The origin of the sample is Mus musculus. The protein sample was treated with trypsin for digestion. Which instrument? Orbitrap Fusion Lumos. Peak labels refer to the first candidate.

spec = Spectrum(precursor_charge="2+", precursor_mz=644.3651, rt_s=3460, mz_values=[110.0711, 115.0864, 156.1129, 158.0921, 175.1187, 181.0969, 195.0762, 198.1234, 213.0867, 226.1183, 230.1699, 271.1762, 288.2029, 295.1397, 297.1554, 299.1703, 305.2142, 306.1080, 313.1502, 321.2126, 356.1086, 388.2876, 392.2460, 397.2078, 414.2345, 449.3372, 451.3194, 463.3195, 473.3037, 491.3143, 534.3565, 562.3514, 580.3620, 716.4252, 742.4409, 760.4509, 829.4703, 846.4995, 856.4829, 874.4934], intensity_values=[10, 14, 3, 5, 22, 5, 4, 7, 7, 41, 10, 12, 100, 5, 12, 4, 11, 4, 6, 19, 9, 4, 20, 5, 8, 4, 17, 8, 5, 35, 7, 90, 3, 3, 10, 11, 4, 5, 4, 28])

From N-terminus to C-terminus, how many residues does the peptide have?
10 residues.

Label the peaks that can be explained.
| m/z | ion |
|---|---|
| 295.1397 | int. PTN-H2O |
| 297.1554 | int. PQA |
| 299.1703 | y3-H2O+ |
| 305.2142 | whole tag |
| 313.1502 | int. PTN |
| 392.2460 | b1+ |
| 397.2078 | y4-NH3+ |
| 414.2345 | y4+ |
| 463.3195 | a2+ |
| 473.3037 | b2-H2O+ |
| 491.3143 | b2+ |
| 534.3565 | a3+ |
| 562.3514 | b3+ |
| 742.4409 | b5-H2O+ |
| 760.4509 | b5+ |
| 846.4995 | a6+ |
| 856.4829 | b6-H2O+ |
| 874.4934 | b6+ |

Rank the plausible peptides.
1. [+304.2071]-SVAPTNPQAV, 99%